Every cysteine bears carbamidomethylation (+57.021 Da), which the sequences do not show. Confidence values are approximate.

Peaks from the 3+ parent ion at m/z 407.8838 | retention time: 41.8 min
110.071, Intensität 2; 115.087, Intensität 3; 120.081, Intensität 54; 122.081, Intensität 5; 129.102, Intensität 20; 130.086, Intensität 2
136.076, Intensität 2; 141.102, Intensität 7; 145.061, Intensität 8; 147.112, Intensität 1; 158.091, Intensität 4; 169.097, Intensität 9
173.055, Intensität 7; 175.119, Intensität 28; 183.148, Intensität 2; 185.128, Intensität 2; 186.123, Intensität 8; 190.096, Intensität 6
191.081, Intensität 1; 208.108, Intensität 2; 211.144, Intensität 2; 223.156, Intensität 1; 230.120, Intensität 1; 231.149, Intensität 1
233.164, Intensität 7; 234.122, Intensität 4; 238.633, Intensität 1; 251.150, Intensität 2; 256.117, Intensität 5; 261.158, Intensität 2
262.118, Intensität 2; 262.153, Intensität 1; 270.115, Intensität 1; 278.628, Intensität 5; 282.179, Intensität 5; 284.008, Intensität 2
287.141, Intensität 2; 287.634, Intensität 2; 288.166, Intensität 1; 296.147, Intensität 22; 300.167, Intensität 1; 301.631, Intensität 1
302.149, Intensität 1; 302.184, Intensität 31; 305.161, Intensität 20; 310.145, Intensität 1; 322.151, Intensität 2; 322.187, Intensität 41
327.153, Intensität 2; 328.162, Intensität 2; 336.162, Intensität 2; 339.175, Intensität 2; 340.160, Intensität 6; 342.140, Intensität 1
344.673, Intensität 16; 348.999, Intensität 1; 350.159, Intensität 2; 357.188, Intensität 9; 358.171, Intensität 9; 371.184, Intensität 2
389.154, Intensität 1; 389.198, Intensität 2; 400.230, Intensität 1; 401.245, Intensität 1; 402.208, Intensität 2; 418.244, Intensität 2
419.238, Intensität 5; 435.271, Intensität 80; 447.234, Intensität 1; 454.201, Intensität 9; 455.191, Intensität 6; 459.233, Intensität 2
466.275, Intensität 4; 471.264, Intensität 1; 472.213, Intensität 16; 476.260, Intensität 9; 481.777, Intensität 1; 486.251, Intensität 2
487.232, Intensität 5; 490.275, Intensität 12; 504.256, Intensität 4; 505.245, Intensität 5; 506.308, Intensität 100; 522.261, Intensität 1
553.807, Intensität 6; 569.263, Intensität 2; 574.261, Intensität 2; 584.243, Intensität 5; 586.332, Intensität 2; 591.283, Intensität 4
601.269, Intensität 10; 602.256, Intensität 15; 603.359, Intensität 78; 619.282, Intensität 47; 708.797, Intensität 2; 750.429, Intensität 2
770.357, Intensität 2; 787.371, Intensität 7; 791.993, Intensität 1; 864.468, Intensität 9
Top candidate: N(deam)GGKNFPAIFR
Confidence: near certain
Bond coverage: 9 of 10; Taxon: Homo sapiens; Observed mass: 1220.630 Da; Order not fixed by the main ion series: G3-K4
Fragment ions:
120.081	immonium F
141.102	PA-CO internal
145.061	a2
158.091	y1-NH3
169.097	PA internal
173.055	b2
175.119	y1
185.128	AI internal
186.123	GK internal
233.164	IF-CO internal
234.122	NF-CO internal
261.158	IF internal
262.118	NF internal
282.179	PAI internal
300.167	GKN internal
301.631	b6-NH3^2+
302.184	y5^2+
305.161	y2-NH3
310.145	b6^2+
322.187	y2
340.160	b4-H2O
350.159	b7-NH3^2+
357.188	GGKN internal
358.171	b4
402.208	precursor-NH3^3+
418.244	y3-NH3
435.271	y3
447.234	GKNF internal
454.201	b5-H2O
455.191	b5-NH3
472.213	b5
506.308	y4
553.807	y10^2+
586.332	y5-NH3
591.283	a6
601.269	b6-H2O
602.256	b6-NH3
603.359	y5
619.282	b6
750.429	y6
787.371	b8
864.468	y7

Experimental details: Species of origin: Homo sapiens. Cleaved with trypsin. Fragmentation by HCD.